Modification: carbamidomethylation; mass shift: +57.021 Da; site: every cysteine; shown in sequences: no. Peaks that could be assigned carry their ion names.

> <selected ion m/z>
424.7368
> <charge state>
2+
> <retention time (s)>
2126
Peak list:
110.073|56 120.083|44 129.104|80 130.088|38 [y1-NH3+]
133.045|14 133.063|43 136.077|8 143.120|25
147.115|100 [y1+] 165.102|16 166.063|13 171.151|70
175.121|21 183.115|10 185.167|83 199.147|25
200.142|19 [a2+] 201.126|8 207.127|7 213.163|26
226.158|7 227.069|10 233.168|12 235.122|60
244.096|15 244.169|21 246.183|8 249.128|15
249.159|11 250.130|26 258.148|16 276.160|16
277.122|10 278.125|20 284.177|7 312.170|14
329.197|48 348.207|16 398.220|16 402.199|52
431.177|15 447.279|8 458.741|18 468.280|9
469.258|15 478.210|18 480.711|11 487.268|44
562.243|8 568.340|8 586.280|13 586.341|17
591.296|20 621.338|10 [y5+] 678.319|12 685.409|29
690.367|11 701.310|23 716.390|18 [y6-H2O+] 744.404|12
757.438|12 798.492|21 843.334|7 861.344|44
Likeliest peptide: NLM[Oxidation]IVDK (0.85); alternatively another sequence or form (0.15)
Modified residues: oxidation on M3 | Chemical formula: C36H65N9O12S | Calculated mass: 847.4473 Da | Share of listed intensity explained: 12% | Bonds covered: 2 of 6 | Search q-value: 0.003 | Source protein: NADP-dependent malic enzyme (RAK27_14050, A0AAW9K4X3) | Taxon: Carnobacterium maltaromaticum | Observed mass: 847.459 Da

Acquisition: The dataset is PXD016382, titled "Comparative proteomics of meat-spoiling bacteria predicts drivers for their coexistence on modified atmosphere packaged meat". Sample details: material: bacterial cells; medium: meat simulation medium; time: exponential growth phase. Proteins were digested with trypsin. Instrument used: Q Exactive HF-X. Fragmentation used: HCD.